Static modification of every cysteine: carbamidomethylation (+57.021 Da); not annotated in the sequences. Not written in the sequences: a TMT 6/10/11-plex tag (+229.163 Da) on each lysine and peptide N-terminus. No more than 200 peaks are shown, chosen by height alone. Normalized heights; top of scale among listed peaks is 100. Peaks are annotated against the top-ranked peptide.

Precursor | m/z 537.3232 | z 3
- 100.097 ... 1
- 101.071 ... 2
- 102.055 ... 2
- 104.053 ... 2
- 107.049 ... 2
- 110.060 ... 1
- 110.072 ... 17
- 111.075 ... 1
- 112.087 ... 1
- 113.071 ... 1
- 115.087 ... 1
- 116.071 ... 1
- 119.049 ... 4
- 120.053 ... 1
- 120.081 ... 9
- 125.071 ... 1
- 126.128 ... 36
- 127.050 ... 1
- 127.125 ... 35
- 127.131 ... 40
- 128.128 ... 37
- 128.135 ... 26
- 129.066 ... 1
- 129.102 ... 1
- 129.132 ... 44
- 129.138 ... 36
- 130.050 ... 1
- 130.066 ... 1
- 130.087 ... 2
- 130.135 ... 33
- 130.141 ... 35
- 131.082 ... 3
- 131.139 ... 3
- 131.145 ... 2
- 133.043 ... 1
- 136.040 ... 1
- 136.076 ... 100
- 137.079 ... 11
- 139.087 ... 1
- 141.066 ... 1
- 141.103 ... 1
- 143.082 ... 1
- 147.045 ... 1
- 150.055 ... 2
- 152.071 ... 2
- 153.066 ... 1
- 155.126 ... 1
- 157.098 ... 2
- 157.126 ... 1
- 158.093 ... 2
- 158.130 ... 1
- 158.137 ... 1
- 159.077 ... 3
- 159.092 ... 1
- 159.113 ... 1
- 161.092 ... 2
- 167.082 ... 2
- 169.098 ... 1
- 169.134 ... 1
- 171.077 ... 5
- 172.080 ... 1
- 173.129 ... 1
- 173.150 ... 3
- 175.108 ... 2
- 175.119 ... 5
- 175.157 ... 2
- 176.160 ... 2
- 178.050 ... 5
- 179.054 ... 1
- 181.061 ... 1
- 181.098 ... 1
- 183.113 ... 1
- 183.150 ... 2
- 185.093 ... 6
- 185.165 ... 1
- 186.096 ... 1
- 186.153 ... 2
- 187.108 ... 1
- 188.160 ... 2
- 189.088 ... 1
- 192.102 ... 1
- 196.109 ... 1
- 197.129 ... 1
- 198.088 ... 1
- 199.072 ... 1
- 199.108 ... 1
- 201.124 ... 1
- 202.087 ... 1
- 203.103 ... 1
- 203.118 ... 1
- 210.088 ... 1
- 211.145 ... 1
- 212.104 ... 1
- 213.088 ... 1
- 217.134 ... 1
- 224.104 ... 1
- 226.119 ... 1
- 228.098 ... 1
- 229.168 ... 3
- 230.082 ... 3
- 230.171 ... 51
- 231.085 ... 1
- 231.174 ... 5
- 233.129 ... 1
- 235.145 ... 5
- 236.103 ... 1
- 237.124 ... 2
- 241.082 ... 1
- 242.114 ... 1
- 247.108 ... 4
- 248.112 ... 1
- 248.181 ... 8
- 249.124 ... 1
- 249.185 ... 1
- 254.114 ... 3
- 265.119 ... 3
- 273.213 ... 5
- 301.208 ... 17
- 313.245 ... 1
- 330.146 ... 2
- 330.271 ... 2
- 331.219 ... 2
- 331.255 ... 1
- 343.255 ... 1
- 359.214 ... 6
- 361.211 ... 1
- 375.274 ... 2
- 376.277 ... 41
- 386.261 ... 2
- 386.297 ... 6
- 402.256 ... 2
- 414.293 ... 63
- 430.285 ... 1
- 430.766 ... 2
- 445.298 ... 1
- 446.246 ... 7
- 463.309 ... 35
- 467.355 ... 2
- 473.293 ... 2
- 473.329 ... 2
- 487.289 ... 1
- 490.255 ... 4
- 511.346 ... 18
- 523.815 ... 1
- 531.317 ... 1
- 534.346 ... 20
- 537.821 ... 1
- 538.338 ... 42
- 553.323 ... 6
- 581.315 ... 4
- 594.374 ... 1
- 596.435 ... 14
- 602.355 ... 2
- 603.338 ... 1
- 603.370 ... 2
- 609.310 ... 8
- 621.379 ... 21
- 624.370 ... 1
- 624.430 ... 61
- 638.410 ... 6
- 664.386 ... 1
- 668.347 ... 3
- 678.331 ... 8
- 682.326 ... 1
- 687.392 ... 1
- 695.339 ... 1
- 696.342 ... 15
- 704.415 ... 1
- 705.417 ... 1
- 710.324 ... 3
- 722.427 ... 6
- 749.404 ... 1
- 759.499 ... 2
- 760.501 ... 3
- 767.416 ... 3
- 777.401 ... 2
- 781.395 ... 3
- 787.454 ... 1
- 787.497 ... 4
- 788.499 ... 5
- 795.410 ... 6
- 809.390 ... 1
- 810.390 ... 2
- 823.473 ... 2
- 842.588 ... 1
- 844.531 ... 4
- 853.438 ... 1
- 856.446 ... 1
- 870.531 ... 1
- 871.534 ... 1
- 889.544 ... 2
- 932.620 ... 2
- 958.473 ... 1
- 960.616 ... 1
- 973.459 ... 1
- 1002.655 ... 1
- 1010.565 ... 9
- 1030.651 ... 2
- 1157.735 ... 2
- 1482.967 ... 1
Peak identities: 376.277 = y1+, 463.309 = y2+, 534.346 = y3+, 621.379 = y4+, 722.427 = y5+, 823.473 = y6+, 301.208 = b1+, 414.293 = b2+, 511.346 = b3+, 624.430 = b4+, 787.497 = b5+, 445.298 = y2-H2O+, 603.370 = y4-H2O+, 704.415 = y5-H2O+, 870.531 = b6-H2O+, 273.213 = a1+, 386.297 = a2+, 596.435 = a4+, 759.499 = a5+, 531.317 = parent-H2O+++, 131.082 = internal SA-CO, 141.066 = internal SA-H2O, 159.077 = internal SA, 161.092 = internal TS-CO, 171.077 = internal TS-H2O, 175.108 = internal TT-CO, 183.150 = internal LP-CO, 185.093 = internal TT-H2O, 189.088 = internal TS, 203.103 = internal TT, 211.145 = internal LP, 237.124 = internal YT-CO, 247.108 = internal YT-H2O, 265.119 = internal YT, 136.076 = immonium Y, 230.171 = tag ion, 126.128 = reporter, 127.125 = reporter, 127.131 = reporter, 128.128 = reporter, 128.135 = reporter, 129.132 = reporter, 129.138 = reporter, 130.135 = reporter, 130.141 = reporter, 131.139 = reporter, 131.145 = reporter, 137.079 = immonium Y 13C, 172.080 = internal TS-H2O 13C, 186.096 = internal TT-H2O 13C, 231.174 = tag ion 13C, 248.112 = internal YT-H2O 13C
Likeliest peptide: ALPIYTTSASK
Confidence: confident, 99%
Lower-ranked matches: none
Modified residues: only the fixed ones
Molecular formula: C68[13C]8H126N14[15N]2O21
Calculated monoisotopic mass: 1608.9493 Da
Explained intensity: 72%
Backbone bonds with an ion: 10 of 10
Source protein: Palmitoyltransferase ZDHHC20 (ZDHHC20, Q5W0Z9)
Order taken from the database: none

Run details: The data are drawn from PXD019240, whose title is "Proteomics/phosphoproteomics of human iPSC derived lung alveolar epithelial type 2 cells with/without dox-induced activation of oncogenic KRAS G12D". The sample derives from Homo sapiens. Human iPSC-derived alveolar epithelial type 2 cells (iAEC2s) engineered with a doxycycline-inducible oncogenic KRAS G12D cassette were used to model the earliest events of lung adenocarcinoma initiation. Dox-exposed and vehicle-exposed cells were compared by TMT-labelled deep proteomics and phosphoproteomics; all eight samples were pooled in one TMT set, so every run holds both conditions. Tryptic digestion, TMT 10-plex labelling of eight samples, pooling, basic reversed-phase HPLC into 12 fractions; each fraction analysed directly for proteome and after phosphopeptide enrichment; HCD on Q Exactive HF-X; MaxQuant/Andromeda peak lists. Recorded for this sample: strain: iPSC line with NKX2-1 GFP and SFTPC tdTomato reporters; material: iPSC-derived alveolar epithelial type 2 cells; genotype: doxycycline-inducible KRAS G12D in AAVS1; extract: whole proteome; tmt mix: doxycycline vs vehicle. Proteins were proteolysed with trypsin. The mass spectrometer used for acquisition was Q Exactive HF-X. Fragment m/z values are singly charged equivalents where a charge could be assigned, and as recorded otherwise.